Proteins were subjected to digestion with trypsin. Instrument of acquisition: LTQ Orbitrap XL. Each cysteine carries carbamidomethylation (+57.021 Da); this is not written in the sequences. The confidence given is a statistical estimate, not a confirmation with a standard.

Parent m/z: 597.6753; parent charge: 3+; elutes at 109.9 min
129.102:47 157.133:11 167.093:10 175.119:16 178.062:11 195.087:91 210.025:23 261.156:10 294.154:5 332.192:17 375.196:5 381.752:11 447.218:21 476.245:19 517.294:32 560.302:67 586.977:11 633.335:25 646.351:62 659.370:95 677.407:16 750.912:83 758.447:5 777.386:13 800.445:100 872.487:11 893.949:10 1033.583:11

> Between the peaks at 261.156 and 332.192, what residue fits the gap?
The gap equals 71.036 and corresponds to alanine (A), which has a residue mass of 71.037.

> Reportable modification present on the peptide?
None to report.

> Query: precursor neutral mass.
1790.004 Da, i.e. (m/z − 1.00728) × 3.

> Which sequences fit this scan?
AIKHGAVLENVVLDANK [confident, 98%]

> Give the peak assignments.
y2 at 261.156 | y3 at 332.192 | y4 at 447.218 | y5 at 560.302 | y6 at 659.370 | y7 at 758.447 | y8 at 872.487 | b7 at 677.407 | b10 at 1033.583 | b10++ at 517.294 | y1-H2O at 129.102 | a2 at 157.133

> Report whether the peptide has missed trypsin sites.
1 altogether: after K3.

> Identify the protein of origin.
Phosphoenolpyruvate carboxykinase (ATP) (pckA, A5VX32), residues 275 to 291.